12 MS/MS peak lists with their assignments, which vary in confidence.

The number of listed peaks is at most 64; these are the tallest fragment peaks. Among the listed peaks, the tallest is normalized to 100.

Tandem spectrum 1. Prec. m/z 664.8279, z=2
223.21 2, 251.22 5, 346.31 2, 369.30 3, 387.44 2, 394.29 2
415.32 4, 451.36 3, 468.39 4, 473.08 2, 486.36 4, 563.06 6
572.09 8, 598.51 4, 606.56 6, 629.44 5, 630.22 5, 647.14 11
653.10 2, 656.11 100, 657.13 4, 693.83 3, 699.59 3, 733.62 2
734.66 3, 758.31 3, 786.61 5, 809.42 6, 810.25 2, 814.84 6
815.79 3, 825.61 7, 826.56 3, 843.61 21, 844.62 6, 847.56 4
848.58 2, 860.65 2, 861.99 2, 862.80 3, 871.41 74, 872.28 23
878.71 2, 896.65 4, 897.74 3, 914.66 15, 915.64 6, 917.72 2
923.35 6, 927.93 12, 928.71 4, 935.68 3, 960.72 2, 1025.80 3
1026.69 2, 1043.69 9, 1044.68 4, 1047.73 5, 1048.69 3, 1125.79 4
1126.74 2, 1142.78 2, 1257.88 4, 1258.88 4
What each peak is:
y3: 394.29
y4: 451.36
y5: 598.51
y6: 699.59
y7: 786.61
y8: 843.61
y9: 914.66
y10: 1043.69
y11: 1142.78
y11++: 572.09
b4: 415.32
b5: 486.36
b9: 878.71
b10: 935.68
y8-H2O: 825.61
y9-H2O: 896.65
y10-H2O: 1025.80
b5-H2O: 468.39
b9-H2O: 860.65
precursor-H2O++: 656.11
y8 iso1: 844.62
y9-H2O iso1: 897.74
y9 iso1: 915.64
y10 iso1: 1044.68
Likeliest peptide: VSVEAGSTFGW[Trp->Kynurenin]GK [90%]
Chemical formula: C59H89N15O20

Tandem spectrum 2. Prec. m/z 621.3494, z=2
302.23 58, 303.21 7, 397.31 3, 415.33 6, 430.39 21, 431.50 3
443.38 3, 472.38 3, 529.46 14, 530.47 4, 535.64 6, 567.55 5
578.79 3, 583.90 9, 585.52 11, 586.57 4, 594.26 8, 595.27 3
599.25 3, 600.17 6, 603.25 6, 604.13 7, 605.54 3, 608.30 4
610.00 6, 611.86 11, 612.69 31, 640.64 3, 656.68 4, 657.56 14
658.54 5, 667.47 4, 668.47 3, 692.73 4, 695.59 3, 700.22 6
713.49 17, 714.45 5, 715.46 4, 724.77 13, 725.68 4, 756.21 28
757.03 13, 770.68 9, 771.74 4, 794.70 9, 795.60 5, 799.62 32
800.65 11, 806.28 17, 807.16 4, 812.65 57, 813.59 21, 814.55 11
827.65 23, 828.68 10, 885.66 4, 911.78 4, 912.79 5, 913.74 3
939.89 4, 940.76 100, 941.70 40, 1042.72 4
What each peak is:
y3: 430.39
y4: 529.46
y5: 657.56
y6: 770.68
y7: 827.65
y8: 940.76
b4: 415.33
b5: 472.38
b6: 585.52
b7: 713.49
b8: 812.65
b4-H2O: 397.31
b6-H2O: 567.55
b7-H2O: 695.59
b8-H2O: 794.70
y2 or b3: 302.23
precursor-H2O++: 612.69
y3 iso1: 431.50
y4 iso1: 530.47
b6 iso1: 586.57
y5 iso1: 658.54
b7 iso1: 714.45
y6 iso1: 771.74
b8 iso1: 813.59
y7 iso1: 828.68
y8 iso1: 941.70
Likeliest peptide: ATELGLQVKPW [99%]
Chemical formula: C58H92N14O16; Specificity: one end was not made by the enzyme

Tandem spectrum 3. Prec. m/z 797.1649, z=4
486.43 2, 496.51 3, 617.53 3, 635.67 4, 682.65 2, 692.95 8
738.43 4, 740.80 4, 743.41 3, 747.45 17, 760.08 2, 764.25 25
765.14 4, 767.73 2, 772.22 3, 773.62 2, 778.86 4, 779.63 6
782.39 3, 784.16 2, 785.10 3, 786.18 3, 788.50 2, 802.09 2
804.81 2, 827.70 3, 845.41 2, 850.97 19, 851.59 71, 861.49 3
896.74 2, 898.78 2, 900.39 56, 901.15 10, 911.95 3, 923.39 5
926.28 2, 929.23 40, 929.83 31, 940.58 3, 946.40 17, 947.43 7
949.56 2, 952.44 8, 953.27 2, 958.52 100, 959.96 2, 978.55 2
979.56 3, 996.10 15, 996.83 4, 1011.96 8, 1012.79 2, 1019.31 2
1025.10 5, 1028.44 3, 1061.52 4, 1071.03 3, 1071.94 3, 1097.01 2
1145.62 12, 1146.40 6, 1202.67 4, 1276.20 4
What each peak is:
y23+++: 850.97
y25+++: 929.23
b7: 782.39
b18++: 958.52
Likeliest peptide: LSISSFFNPAVEATIKPLPEFVDADHPSR picked at isotope +1 [90%]; or LSISSFFN[Deamidated]PAVEATIKPLPEFVDADHPSR [5%]
Deamidation and a 13C precursor both add about 1 Da.
Chemical formula: C146H222N36O44

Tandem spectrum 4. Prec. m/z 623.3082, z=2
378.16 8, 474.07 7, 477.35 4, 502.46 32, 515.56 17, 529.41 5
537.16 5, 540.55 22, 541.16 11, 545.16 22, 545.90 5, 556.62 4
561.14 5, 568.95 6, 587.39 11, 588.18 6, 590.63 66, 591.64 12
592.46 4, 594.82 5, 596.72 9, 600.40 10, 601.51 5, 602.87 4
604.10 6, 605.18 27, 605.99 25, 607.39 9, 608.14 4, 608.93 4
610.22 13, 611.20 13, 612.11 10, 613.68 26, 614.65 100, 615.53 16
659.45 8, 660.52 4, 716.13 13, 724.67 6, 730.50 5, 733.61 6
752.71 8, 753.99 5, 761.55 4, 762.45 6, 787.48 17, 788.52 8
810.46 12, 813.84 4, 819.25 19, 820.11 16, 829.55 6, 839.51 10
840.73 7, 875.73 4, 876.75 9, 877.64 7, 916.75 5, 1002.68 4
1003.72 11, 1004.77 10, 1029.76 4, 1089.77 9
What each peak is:
y4: 545.16
y5: 659.45
y6: 730.50
y7: 787.48
y9++: 515.56
b6: 587.39
b8: 829.55
precursor-H2O++: 614.65
y5 iso1: 660.52
y7 iso1: 788.52
Likeliest peptide: SELEGANQELR [99%]
Chemical formula: C50H84N16O21; Specificity: one end was not made by the enzyme

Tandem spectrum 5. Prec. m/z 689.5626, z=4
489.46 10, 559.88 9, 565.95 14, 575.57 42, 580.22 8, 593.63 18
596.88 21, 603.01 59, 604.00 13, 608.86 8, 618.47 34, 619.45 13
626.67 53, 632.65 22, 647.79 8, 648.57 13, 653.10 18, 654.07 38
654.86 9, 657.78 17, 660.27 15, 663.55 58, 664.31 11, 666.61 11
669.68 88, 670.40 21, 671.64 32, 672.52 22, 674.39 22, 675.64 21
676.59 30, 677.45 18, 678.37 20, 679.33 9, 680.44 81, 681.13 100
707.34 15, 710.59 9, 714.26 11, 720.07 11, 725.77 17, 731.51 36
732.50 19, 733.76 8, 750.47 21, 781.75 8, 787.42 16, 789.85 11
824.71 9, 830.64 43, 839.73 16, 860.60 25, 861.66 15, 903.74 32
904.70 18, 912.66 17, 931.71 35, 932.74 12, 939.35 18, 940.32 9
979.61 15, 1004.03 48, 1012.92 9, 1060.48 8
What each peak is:
y4: 489.46
y5: 618.47
y6: 731.51
y7: 860.60
y8: 931.71
b12++: 733.76
b15++: 912.66
b15+++: 608.86
b5-H2O: 580.22
y5 iso1: 619.45
y6 iso1: 732.50
y7 iso1: 861.66
y8 iso1: 932.74
Likeliest peptide: EHESDQSHFRDPETQAELEVQDK picked at isotope +1 [95%]
Chemical formula: C114H172N34O46

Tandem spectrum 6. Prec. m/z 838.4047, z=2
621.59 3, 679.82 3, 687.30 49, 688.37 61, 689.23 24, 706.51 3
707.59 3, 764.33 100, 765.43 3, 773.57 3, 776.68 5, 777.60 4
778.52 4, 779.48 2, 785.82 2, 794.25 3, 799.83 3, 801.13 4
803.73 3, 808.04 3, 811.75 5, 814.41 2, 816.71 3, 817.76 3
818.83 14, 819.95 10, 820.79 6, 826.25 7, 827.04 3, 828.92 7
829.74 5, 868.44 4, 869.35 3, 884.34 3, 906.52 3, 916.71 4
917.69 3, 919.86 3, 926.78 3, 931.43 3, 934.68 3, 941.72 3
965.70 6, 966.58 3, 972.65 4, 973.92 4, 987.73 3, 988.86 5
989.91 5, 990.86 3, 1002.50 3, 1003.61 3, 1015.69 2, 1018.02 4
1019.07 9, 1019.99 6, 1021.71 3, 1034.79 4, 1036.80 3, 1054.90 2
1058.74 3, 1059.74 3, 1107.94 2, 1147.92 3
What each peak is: nothing assigned
Likeliest peptide: none found

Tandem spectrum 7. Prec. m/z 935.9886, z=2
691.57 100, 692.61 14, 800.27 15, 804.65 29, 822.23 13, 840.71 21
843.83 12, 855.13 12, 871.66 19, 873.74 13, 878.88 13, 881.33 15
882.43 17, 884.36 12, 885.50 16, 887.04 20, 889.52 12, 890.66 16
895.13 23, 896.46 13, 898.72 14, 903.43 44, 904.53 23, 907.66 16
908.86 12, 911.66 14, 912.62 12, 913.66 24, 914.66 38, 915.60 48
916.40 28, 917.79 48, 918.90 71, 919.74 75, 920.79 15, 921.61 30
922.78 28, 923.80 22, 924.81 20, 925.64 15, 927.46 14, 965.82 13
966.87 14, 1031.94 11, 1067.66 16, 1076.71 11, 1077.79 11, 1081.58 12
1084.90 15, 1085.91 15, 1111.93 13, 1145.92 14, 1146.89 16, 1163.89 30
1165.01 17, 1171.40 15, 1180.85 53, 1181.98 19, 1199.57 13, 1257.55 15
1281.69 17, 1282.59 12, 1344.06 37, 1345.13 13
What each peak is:
y6: 691.57
y7: 804.65
y9: 1031.94
y10: 1145.92
y12: 1344.06
b10: 1067.66
b11: 1180.85
b9-H2O: 921.61
precursor-H2O++: 927.46
y6 iso1: 692.61
b11 iso1: 1181.98
y12 iso1: 1345.13
Likeliest peptide: NIADNPTNVQLPGIYNK [45%]

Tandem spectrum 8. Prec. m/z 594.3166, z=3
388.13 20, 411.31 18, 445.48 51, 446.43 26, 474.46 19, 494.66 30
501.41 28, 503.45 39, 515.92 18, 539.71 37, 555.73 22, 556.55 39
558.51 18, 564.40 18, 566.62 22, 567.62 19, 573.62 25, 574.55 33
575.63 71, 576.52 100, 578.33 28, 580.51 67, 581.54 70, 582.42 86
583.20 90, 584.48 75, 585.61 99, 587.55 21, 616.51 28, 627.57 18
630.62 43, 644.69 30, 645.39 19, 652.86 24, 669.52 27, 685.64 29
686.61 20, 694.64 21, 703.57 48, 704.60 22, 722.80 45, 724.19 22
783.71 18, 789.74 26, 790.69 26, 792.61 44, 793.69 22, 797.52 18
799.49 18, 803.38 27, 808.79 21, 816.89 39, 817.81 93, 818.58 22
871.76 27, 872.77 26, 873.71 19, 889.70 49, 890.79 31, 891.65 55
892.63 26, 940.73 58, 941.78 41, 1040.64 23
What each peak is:
y4: 503.45
y5: 616.51
y6: 703.57
y7: 889.70
y7++: 445.48
b7: 792.61
b8: 891.65
b9++: 539.71
b10++: 583.20
b14++: 817.81
b11-H2O++: 630.62
a5: 564.40
y6 iso1: 704.60
b7 iso1: 793.69
y7 iso1: 890.79
b8 iso1: 892.63
Likeliest peptide: TSFQQSLVWSLEQVK picked at isotope +1 [85%]
Chemical formula: C81H126N20O25

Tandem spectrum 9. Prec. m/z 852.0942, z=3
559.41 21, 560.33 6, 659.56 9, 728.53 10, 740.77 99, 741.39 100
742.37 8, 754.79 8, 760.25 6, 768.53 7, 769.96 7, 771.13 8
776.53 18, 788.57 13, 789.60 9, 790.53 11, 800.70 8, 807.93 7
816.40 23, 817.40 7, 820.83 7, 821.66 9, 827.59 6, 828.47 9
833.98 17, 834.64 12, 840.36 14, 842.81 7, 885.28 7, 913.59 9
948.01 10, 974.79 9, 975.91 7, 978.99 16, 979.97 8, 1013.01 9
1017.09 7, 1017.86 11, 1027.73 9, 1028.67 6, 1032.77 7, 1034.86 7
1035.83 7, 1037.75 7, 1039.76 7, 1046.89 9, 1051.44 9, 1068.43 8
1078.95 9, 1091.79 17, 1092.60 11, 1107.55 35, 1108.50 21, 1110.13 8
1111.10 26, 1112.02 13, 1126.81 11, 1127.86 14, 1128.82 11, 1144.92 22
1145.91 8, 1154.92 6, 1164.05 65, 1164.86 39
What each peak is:
y5: 659.56
y6: 788.57
y17++: 1078.95
y19++: 1164.05
b7: 728.53
b18++: 1068.43
Likeliest peptide: ILIGSIMEEYDKDAWEEIIER picked at isotope +2 [45%]

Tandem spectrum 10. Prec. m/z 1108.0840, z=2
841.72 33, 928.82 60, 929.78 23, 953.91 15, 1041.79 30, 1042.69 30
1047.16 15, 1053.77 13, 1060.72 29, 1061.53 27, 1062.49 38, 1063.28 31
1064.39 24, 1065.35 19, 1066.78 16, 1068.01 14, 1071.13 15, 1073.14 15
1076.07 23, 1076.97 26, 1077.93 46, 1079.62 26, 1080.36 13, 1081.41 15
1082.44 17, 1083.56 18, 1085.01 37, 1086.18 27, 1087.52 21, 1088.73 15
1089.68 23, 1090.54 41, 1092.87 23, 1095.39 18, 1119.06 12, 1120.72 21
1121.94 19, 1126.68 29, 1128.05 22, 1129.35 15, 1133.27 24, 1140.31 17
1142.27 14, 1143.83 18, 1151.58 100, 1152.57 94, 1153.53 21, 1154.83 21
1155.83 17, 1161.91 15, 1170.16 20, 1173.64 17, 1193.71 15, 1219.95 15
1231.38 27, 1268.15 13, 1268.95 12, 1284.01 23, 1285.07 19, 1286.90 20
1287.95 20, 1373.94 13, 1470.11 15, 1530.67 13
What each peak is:
y7: 841.72
y8: 928.82
y9: 1041.79
y10: 1154.83
y11: 1284.01
y12: 1470.11
b9: 1060.72
b11: 1286.90
b12: 1373.94
b9-H2O: 1042.69
y8 iso1: 929.78
y10 iso1: 1155.83
y11 iso1: 1285.07
b11 iso1: 1287.95
Likeliest peptide: SDELAQTWEIISPLLEEIK picked at isotope +1 [35%]

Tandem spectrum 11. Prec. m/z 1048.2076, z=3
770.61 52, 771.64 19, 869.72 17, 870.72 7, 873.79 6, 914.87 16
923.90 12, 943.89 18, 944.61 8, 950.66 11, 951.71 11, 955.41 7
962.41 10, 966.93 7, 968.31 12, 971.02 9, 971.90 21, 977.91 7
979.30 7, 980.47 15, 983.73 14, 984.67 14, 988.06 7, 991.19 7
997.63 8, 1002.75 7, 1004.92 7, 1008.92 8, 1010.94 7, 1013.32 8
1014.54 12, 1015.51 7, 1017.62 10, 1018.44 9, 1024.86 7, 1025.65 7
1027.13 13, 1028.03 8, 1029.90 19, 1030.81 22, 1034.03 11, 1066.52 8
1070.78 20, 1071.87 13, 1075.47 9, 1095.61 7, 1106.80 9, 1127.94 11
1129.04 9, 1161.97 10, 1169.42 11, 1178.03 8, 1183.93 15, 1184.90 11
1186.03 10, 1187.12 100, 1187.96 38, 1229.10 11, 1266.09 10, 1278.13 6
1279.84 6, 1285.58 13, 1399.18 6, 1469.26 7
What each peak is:
y6: 770.61
y7: 869.72
y8: 983.73
y9: 1070.78
y10: 1183.93
y17++: 1008.92
b10: 1127.94
b15++: 873.79
b21++: 1187.12
y11-NH3: 1279.84
b9-NH3: 997.63
b17-H2O++: 971.90
y6 iso1: 771.64
y9 iso1: 1071.87
b10 iso1: 1129.04
y10 iso1: 1184.90
Likeliest peptide: LFPTNPGTWIFQ[Deamidated]VDQTLLSNVPYYATR [40%]; or LFPTNPGTWIFQVDQ[Deamidated]TLLSNVPYYATR [25%]; or LFPTN[Deamidated]PGTWIFQVDQTLLSNVPYYATR [15%]
These differ only in where the modification sits.

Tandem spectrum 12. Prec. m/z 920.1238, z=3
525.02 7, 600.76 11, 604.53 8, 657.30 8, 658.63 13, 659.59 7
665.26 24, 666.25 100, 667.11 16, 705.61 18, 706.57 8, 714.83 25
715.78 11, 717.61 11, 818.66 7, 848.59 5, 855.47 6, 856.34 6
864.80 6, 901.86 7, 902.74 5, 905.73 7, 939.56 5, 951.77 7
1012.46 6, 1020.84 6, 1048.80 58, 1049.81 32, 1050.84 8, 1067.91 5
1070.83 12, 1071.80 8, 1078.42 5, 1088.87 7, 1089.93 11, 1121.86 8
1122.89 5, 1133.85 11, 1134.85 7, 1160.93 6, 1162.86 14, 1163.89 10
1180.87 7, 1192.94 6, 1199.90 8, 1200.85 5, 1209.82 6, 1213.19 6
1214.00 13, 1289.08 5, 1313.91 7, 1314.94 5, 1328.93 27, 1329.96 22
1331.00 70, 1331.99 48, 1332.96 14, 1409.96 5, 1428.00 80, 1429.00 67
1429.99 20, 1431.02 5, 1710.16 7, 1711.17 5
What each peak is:
y6: 604.53
y7: 717.61
y8: 864.80
y9: 951.77
y10: 1048.80
y10++: 525.02
y11: 1162.86
y13: 1331.00
y13++: 666.25
b11: 1070.83
b12: 1199.90
b12++: 600.76
b13++: 665.26
b14: 1428.00
b14++: 714.83
b17: 1710.16
y13-NH3: 1313.91
b10-H2O: 905.73
b14-H2O: 1409.96
b14-H2O++: 705.61
b13 or y26++: 1328.93
y10 iso1: 1049.81
b11 iso1: 1071.80
b12 iso1: 1200.85
y13-NH3 iso1: 1314.94
y13 iso1: 1331.99
b14 iso1: 1429.00
b17 iso1: 1711.17
Likeliest peptide: TPPPTGPAGFFEEVPANPSFIDGVASR picked at isotope +1 [90%]
Chemical formula: C126H185N31O39

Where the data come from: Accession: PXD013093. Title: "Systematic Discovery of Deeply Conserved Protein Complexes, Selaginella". Biological source: Selaginella moellendorffii. Enzyme used for proteolysis: trypsin. Data acquired on Orbitrap Fusion Lumos. Expect fragment mass errors of up to 0.5 m/z.